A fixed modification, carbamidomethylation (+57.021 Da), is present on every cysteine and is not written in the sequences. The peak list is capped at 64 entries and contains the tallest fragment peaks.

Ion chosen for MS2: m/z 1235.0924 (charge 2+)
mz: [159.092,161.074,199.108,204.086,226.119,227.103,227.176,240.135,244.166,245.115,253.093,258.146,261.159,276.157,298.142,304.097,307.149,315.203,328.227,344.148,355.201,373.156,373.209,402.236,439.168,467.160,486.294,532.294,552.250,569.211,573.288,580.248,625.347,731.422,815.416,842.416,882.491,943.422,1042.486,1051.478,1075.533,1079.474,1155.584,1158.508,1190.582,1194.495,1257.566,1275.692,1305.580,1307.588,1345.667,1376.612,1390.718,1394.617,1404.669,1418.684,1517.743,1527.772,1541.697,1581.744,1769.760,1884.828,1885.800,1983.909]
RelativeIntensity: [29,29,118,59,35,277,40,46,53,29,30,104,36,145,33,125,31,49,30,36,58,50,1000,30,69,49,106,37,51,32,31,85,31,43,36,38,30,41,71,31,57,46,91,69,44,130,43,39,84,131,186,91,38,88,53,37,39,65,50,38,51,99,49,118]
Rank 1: GMDYLFSQHDLSFLDDVIPEK 0.99
Mods: none | Chemical formula: C112H165N25O36S | Calculated mass: 2468.1570 Da | Explained intensity: 67% | Protein: Anion exchange protein (SLC4A4, A0A6J2DCM5)
Assignments: 373.209 -> y3; 227.103 -> int. PE; 276.157 -> y2; 1307.588 -> b11; 1194.495 -> b10; 304.097 -> b3; 199.108 -> int. PE-CO; 1983.909 -> b17; 486.294 -> y4; 258.146 -> y2-H2O; 1884.828 -> b16; 1376.612 -> b12-H2O; 1394.617 -> b12; 580.248 -> b5; 439.168 -> a4; 1527.772 -> y13; 355.201 -> y3-H2O; 552.250 -> a5; 1769.760 -> b15; 1541.697 -> b13; 467.160 -> b4; 1079.474 -> b9; 1275.692 -> y11; 1390.718 -> y12; 815.416 -> y7; 261.159 -> int. LF; 344.148 -> int. LDD; 1051.478 -> a9; 573.288 -> y10-NH3++; 253.093 -> int. HD; 161.074 -> a2

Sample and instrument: Taxon: Zalophus californianus. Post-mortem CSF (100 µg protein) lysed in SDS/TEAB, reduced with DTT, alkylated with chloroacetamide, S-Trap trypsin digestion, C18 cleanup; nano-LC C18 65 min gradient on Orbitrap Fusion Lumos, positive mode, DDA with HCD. Proteolysis: trypsin. Spectrometer: Orbitrap Fusion Lumos.